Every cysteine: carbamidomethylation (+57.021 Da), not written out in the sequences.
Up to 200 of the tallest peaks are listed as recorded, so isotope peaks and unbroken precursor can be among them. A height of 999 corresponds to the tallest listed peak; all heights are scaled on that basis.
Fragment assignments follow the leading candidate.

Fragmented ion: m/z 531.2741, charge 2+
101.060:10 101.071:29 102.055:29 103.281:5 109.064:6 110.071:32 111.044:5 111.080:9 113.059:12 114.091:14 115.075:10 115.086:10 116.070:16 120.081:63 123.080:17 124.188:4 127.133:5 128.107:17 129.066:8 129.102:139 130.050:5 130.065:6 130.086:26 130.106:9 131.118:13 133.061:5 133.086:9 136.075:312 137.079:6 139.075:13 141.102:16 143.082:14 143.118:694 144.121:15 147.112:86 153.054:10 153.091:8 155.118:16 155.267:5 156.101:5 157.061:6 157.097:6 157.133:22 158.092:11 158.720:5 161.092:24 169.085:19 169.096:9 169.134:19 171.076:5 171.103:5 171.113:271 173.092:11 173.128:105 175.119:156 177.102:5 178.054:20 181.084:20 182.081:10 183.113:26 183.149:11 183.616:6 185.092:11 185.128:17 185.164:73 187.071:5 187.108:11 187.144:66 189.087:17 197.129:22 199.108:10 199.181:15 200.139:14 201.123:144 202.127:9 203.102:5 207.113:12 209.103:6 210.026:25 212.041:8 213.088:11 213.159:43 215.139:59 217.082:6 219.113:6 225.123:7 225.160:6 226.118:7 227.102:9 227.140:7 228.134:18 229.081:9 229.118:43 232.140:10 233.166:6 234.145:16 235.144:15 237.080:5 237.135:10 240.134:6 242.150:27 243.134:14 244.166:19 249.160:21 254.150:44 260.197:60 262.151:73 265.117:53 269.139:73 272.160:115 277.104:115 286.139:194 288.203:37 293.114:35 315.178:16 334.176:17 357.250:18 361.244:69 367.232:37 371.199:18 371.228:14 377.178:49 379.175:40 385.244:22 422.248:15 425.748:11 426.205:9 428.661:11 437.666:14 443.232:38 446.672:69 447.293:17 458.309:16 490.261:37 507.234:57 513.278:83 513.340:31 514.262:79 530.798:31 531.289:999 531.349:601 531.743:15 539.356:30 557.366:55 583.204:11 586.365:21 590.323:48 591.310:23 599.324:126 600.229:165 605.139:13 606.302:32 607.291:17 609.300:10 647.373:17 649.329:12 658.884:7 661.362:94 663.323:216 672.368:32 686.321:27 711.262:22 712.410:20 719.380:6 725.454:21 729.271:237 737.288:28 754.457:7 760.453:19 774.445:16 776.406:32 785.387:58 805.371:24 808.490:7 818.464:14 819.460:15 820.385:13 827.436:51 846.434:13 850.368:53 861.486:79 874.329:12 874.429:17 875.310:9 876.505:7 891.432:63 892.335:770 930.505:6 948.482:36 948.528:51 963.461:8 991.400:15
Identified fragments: 175.119 -> y1 +R; 379.175 -> y3 +GM[+15.9949]; 507.234 -> y4 +Q; 606.302 -> y5 +V; 663.323 -> y6 +G; 776.406 -> y7 +L; 891.432 -> y8 +D; 171.113 -> b2 +GL; 286.139 -> b3 +D; 158.092 -> y1-NH3; 315.178 -> y3-CH4SO; 443.232 -> y4-CH4SO; 599.324 -> y6-CH4SO; 712.410 -> y7-CH4SO; 827.436 -> y8-CH4SO; 143.118 -> a2; 101.071 -> imm(Q); 144.121 -> a2 M+1
Possible sequences:
- GLDLGVQGM[+15.9949]R (prob. 0.99)
Mods: oxidation on M9; Share of listed intensity explained: 22%; Cleavages seen: 7 of 9; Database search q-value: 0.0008; Measured neutral mass: 1060.534 Da; Order not shown by the fragments: G1-L2, G8-M9

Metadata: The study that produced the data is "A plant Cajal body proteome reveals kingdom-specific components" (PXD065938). The sample is from Nicotiana benthamiana. Sample conditions: material: leaf nuclear fractions and isolated Cajal bodies; extract: fluorescence-activated sorted nuclei and particles, crosslink reversed; method: label-free, Orbitrap Exploris 480, top20 HCD; pooled peak list. Proteolytic enzyme: trypsin. Processing: isotope clusters collapsed and converted to charge 1; other peaks left as measured.